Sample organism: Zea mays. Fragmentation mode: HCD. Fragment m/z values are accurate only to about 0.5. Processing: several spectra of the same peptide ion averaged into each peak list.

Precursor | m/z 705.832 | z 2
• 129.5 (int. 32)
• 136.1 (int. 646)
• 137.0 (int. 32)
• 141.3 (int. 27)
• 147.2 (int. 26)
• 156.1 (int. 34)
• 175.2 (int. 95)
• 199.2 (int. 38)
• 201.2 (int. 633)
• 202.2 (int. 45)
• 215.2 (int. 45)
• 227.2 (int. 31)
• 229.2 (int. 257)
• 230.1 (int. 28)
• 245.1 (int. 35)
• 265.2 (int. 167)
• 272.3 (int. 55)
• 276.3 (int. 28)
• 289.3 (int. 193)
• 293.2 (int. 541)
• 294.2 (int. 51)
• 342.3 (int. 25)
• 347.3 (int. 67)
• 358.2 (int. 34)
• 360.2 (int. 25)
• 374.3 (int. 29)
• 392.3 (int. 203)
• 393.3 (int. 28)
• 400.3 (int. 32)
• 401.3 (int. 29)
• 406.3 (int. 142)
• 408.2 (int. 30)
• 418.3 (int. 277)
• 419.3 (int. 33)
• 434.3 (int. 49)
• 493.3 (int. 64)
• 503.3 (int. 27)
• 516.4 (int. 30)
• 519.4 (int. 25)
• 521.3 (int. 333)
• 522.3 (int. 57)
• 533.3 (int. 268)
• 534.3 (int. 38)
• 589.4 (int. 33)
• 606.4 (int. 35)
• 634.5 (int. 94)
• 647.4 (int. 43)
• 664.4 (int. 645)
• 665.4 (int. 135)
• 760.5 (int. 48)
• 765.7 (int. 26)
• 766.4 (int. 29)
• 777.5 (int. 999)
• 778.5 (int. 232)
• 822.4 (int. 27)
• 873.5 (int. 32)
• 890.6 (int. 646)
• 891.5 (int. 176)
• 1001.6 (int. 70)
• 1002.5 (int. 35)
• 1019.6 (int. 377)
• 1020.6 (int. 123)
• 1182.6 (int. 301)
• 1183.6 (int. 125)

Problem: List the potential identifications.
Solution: DIYEILMDENR
ID confidence: 99%

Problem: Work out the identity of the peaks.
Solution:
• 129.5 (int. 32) ?
• 136.1 (int. 646) Imm-Y
• 137.0 (int. 32) ?
• 141.3 (int. 27) ?
• 147.2 (int. 26) ?
• 156.1 (int. 34) ?
• 175.2 (int. 95) y1
• 199.2 (int. 38) ?
• 201.2 (int. 633) a2
• 202.2 (int. 45) ?
• 215.2 (int. 45) ?
• 227.2 (int. 31) ?
• 229.2 (int. 257) b2
• 230.1 (int. 28) ?
• 245.1 (int. 35) ?
• 265.2 (int. 167) ?
• 272.3 (int. 55) y2-NH3
• 276.3 (int. 28) ?
• 289.3 (int. 193) y2
• 293.2 (int. 541) ?
• 294.2 (int. 51) ?
• 342.3 (int. 25) ?
• 347.3 (int. 67) ?
• 358.2 (int. 34) ?
• 360.2 (int. 25) ?
• 374.3 (int. 29) b3-H2O
• 392.3 (int. 203) b3
• 393.3 (int. 28) b3 isotope
• 400.3 (int. 32) y3-H2O
• 401.3 (int. 29) ?
• 406.3 (int. 142) ?
• 408.2 (int. 30) ?
• 418.3 (int. 277) y3
• 419.3 (int. 33) y3 isotope
• 434.3 (int. 49) ?
• 493.3 (int. 64) a4
• 503.3 (int. 27) b4-H2O
• 516.4 (int. 30) y4-NH3
• 519.4 (int. 25) ?
• 521.3 (int. 333) b4
• 522.3 (int. 57) b4 isotope
• 533.3 (int. 268) y4
• 534.3 (int. 38) y4 isotope
• 589.4 (int. 33) ?
• 606.4 (int. 35) a5
• 634.5 (int. 94) b5
• 647.4 (int. 43) y5-NH3
• 664.4 (int. 645) y5
• 665.4 (int. 135) y5 isotope
• 760.5 (int. 48) y6-NH3
• 765.7 (int. 26) ?
• 766.4 (int. 29) ?
• 777.5 (int. 999) y6
• 778.5 (int. 232) y6 isotope
• 822.4 (int. 27) ?
• 873.5 (int. 32) y7-NH3
• 890.6 (int. 646) y7
• 891.5 (int. 176) y7 isotope
• 1001.6 (int. 70) y8-H2O
• 1002.5 (int. 35) ?
• 1019.6 (int. 377) y8
• 1020.6 (int. 123) y8 isotope
• 1182.6 (int. 301) y9
• 1183.6 (int. 125) y9 isotope

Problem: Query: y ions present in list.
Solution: y1, y2, y3, y4, y5, y6, y7, y8 and y9.

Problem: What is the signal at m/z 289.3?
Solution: Ion: y2. m/z: 289.3. Corresponds to the last 2 residues (NR), charge 1+.